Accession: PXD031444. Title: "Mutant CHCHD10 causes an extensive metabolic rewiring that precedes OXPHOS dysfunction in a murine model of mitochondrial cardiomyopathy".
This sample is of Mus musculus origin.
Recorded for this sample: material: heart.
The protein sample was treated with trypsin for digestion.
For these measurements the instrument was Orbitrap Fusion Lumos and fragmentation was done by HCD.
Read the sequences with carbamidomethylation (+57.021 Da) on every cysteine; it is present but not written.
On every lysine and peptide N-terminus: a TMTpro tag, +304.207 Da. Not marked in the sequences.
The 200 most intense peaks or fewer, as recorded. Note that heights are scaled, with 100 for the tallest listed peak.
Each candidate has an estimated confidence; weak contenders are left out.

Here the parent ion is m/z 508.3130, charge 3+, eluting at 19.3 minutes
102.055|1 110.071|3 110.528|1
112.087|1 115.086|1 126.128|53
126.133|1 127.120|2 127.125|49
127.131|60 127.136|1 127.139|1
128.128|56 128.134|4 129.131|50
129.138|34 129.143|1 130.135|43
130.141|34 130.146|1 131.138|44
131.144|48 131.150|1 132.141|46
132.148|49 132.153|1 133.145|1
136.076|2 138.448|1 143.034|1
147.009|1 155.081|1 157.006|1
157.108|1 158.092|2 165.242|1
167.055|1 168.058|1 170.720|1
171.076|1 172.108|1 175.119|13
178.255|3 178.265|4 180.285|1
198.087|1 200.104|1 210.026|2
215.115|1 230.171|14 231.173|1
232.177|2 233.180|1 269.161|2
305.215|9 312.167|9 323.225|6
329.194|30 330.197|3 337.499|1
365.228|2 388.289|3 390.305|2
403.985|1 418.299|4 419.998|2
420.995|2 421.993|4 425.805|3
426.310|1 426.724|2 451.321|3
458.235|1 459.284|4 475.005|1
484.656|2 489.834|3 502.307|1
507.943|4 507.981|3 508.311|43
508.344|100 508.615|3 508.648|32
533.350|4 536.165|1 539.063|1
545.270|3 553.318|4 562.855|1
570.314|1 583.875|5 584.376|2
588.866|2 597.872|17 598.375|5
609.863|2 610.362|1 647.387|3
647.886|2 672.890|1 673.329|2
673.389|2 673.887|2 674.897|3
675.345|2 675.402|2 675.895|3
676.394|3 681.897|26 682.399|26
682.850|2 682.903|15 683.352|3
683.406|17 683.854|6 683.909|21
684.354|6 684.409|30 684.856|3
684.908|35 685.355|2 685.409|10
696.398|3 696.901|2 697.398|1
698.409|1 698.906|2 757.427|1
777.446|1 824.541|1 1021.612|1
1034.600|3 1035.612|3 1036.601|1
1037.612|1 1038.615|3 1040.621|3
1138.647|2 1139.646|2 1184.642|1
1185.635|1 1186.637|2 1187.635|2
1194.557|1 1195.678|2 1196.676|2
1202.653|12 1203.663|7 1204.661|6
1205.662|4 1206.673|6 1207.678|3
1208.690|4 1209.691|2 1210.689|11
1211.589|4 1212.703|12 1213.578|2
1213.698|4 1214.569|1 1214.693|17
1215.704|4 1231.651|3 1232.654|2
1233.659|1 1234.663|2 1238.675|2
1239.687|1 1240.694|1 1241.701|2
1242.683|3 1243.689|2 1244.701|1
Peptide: LKQSEPGR (prob. 0.99)
Mods: only the fixed ones
Formula: C54[13C]14H117N15[15N]4O19
Precursor error: +3.1 ppm
Matched intensity: 57%
Bond coverage: 6 of 7
Protein match: Threonine--tRNA ligase 2, cytoplasmic (Tars3, Q8BLY2)
Protein's organism: Mus musculus
Neutral mass: 1521.917 Da
Order taken from the database: P6-G7
Labelled peaks: 175.119 y1, 329.194 y3, 458.235 y4, 545.270 y5, 673.329 y6, 553.318 y7++, 418.299 b1, 425.805 b2++, 489.834 b3++, 533.350 b4++, 597.872 b5++, 157.108 y1-H2O, 158.092 y1-NH3, 215.115 y2-NH3, 312.167 y3-NH3, 588.866 b5-H2O++, 390.305 a1, 502.307 parent-H2O+++, 508.311 parent+++, 777.446 int(KQSE), 102.055 imm. E, 112.087 imm. R-NH3, 305.215 cleaved tag, 126.128 reporter ion, 126.133 reporter ion, 127.120 reporter ion, 127.125 reporter ion, 127.131 reporter ion, 127.136 reporter ion, 127.139 reporter ion, 128.128 reporter ion, 128.134 reporter ion, 129.131 reporter ion, 129.138 reporter ion, 129.143 reporter ion, 130.135 reporter ion, 130.141 reporter ion, 130.146 reporter ion, 131.138 reporter ion, 131.144 reporter ion, 131.150 reporter ion, 132.141 reporter ion, 132.148 reporter ion, 132.153 reporter ion, 133.145 reporter ion, 330.197 y3 iso1, 426.310 b2++ iso1, 508.648 parent+++ iso1, 598.375 b5++ iso1